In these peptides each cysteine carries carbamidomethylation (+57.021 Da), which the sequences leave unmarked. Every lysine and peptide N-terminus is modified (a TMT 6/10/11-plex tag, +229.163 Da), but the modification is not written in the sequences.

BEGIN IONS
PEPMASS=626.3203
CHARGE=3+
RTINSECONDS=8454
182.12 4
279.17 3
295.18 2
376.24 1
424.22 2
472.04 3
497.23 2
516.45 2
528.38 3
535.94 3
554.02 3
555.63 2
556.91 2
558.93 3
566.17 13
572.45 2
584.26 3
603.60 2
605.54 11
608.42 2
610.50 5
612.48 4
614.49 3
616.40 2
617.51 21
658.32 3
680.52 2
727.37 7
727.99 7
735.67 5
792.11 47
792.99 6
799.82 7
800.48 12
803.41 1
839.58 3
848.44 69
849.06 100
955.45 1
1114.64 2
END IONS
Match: NLDSTTVAVHGEEIY (80%); else none of these (20%)
Fragment annotation: 182.12 [y1], 295.18 [y2], 424.22 [y3], 516.45 [b8 2+], 566.17 [b9 2+], 727.37 [b12 2+], 792.11 [b13 2+], 848.44 [b14 2+], 556.91 [b9-H2O 2+], 839.58 [b14-H2O 2+]

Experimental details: The analysed material came from Rattus norvegicus. The sample: strain: Han Wistar (RjHan:WI); time: 12 weeks on diet; diet: CDAA and CSAA animals mixed in one TMT plex. Proteolytic enzyme: trypsin. Instrument: Orbitrap Fusion Lumos; fragmentation: CID. Fragment masses are of low resolution, good to about 0.5 m/z.